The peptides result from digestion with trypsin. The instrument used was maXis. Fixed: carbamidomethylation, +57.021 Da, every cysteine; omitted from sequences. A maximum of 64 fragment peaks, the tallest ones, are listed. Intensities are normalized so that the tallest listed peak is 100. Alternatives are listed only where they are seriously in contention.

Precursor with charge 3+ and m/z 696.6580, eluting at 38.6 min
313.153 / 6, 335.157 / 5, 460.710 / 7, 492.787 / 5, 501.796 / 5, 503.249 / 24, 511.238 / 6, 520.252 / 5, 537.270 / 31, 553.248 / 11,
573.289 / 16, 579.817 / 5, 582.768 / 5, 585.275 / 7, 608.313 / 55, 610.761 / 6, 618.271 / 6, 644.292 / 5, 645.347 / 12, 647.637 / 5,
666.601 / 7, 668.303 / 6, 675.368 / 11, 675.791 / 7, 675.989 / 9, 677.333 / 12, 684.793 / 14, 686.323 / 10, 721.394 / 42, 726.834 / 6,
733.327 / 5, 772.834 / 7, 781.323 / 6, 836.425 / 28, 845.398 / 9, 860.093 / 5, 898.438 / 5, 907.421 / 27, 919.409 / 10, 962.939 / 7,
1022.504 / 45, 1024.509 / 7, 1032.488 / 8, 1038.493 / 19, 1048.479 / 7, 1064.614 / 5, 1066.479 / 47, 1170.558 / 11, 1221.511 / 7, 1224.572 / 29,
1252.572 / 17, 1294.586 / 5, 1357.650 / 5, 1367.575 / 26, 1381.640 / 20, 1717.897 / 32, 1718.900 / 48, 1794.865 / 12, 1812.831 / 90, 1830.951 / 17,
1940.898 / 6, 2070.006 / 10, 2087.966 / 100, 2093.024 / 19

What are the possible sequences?
1. FQGDREWFWDLATGTMK 99%

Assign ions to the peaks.
- 503.249: y9-NH3++
- 520.252: y5-NH3
- 537.270: y5
- 585.275: y10++
- 608.313: y6
- 618.271: b9-NH3++
- 647.637: y16+++
- 675.791: b10-NH3++
- 721.394: y7
- 733.327: b6
- 836.425: y8
- 919.409: b7
- 962.939: b16-NH3++
- 1022.504: y9
- 1048.479: b8-H2O
- 1066.479: b8
- 1252.572: b9
- 1367.575: b10
- 1812.831: y15
- 1940.898: y16
- 2087.966: p